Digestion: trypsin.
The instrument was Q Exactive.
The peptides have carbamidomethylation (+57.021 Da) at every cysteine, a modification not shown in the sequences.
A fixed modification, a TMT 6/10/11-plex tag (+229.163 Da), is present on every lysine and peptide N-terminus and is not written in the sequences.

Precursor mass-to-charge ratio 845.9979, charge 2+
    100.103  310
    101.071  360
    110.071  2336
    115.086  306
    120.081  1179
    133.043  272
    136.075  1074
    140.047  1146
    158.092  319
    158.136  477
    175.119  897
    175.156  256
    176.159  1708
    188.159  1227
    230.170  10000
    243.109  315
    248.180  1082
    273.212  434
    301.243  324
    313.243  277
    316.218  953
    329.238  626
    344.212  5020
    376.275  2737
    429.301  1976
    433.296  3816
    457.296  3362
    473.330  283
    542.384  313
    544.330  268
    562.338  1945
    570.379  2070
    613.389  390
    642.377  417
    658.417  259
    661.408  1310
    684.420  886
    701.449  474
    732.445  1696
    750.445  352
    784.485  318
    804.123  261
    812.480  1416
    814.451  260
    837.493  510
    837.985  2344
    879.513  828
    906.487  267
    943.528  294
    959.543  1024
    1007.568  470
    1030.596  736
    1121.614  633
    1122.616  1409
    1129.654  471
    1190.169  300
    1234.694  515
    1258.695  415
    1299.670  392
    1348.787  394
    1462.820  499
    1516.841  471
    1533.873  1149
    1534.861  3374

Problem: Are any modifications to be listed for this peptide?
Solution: No, none.

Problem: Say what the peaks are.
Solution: y1 (376.28) | y2 (433.30) | y3 (562.34) | y4 (661.41) | y5 (732.45) | y6 (879.51) | y7 (1007.57) | y8 (1121.61) | y9 (1234.69) | b1 (344.21) | b2 (457.30) | b3 (570.38) | b4 (684.42) | b5 (812.48) | b6 (959.54) | b8 (1129.65) | b9 (1258.70) | y3-H2O (544.33) | a1 (316.22) | a2 (429.30) | a3 (542.38) | a5 (784.49) | int. NQ (243.11) | Imm-Q (101.07) | Imm-F (120.08) | whole tag (230.17)

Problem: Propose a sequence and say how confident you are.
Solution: NILNQFAVEGK
How sure: 0.99

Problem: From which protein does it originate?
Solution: Translocon-associated protein subunit beta (NEMVEDRAFT_v1g247094, A7SSC3), residues 32 to 42.

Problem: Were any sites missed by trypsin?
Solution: It has none.

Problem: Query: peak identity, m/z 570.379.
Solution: The ion b3 gives the peak at m/z 570.379; it corresponds to the first 3 residues (NIL), charge 1+.